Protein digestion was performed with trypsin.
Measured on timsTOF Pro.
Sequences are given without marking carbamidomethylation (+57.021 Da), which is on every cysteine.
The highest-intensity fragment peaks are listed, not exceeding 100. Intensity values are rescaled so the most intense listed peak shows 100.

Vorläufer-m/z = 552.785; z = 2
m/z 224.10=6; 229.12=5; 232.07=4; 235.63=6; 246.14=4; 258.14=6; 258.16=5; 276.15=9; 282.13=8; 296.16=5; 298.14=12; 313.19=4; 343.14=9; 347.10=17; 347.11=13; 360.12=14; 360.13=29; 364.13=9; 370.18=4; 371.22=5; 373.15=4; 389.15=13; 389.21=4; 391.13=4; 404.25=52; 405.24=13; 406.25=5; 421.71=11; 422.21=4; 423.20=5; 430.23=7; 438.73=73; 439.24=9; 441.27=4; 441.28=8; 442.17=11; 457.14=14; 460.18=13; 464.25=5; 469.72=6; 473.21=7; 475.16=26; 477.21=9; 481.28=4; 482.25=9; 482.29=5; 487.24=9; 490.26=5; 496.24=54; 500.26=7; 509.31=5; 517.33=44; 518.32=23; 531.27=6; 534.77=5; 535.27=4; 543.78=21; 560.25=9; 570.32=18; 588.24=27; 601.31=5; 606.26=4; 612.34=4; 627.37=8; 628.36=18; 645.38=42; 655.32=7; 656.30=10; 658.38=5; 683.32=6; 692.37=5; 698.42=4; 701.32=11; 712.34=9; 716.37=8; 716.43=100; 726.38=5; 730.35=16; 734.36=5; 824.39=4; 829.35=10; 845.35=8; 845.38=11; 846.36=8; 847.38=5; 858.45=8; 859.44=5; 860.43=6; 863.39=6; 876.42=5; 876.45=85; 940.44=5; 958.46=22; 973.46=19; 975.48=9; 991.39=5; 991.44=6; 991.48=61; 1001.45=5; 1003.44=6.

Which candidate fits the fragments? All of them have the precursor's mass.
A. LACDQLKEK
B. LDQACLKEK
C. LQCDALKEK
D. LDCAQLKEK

LDCAQLKEK, candidate D. b and y ions matched: 10 for A, 11 for B, 8 for C and 15 for D.

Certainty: 0.99
Assignments: {"229.12": "b2", "232.07": "internal-CA", "258.14": "y2-H2O", "276.15": "y2", "347.10": "internal-DCA", "360.13": "internal-CAQ", "371.22": "internal-LKE", "389.15": "b3", "404.25": "y3", "438.73": "y7 2+", "441.28": "internal-AQLK", "442.17": "b4-H2O", "460.18": "b4", "475.16": "internal-DCAQ", "487.24": "y8-H2O 2+", "496.24": "y8 2+", "517.33": "y4", "543.78": "p-H2O 2+", "588.24": "b5", "627.37": "y5-H2O", "628.36": "y5-NH3", "645.38": "y5", "683.32": "b6-H2O", "698.42": "y6-H2O", "701.32": "b6", "716.43": "y6", "858.45": "y7-H2O", "859.44": "y7-NH3", "876.45": "y7", "940.44": "b8-H2O", "958.46": "b8", "973.46": "y8-H2O", "991.48": "y8"}